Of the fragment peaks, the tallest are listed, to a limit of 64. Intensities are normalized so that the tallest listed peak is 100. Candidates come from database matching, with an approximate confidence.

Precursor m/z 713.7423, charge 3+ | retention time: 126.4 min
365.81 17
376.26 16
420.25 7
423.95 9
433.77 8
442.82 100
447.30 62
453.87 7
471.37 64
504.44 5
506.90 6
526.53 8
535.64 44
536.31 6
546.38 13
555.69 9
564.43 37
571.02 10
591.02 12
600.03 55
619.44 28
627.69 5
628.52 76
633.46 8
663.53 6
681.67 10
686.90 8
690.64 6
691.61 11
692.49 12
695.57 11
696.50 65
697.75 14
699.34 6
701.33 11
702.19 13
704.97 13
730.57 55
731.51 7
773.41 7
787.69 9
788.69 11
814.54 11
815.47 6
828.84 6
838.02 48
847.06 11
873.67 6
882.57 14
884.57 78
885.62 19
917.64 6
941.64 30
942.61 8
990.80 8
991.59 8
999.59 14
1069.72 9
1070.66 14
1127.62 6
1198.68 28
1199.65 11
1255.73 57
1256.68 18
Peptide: [TMT6plex]-LQETLGQAGAGPGPSVAK[TMT6plex] (confidence 99%)
Modifications: a TMT 6/10/11-plex tag on the N-terminus and a TMT 6/10/11-plex tag on K18
Theoretical neutral mass: 2138.2101 Da
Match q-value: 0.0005
Protein match: Tyrosine-protein phosphatase non-receptor type 23 (Ptpn23, Q6PB44)
Taxon: Mus musculus
Neutral mass: 2138.205 Da
Explained peaks: 376.26 [y1], 447.30 [y2], 546.38 [y3], 633.46 [y4], 730.57 [y5], 365.81 [y5++], 884.57 [y7], 442.82 [y7++], 941.64 [y8], 506.90 [y9++], 1069.72 [y10], 535.64 [y10++], 571.02 [y11++], 663.53 [y13++], 471.37 [b2], 701.33 [b4], 814.54 [b5], 999.59 [b7], 1070.66 [b8], 1127.62 [b9], 564.43 [b9++], 1198.68 [b10], 600.03 [b10++], 1255.73 [b11], 628.52 [b11++], 847.06 [b16++], 882.57 [b17++], 526.53 [y10-H2O++], 591.02 [b10-H2O++], 619.44 [b11-H2O++], 696.50 [b13-H2O++], 788.69 [b15-H2O++], 838.02 [b16-H2O++], 873.67 [b17-H2O++], 731.51 [y5 M+1], 815.47 [b5 M+1], 885.62 [y7 M+1], 942.61 [y8 M+1], 1199.65 [b10 M+1], 1256.68 [b11 M+1]

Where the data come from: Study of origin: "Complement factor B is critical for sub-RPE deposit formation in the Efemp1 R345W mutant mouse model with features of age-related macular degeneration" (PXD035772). The sample comes from Mus musculus. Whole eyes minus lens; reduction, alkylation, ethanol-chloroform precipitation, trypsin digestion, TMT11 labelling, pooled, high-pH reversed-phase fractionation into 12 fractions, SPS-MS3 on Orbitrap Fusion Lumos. For digestion, trypsin was used. Setup: Orbitrap Fusion Lumos, CID. The fragment scans are low resolution (about ±0.5 m/z).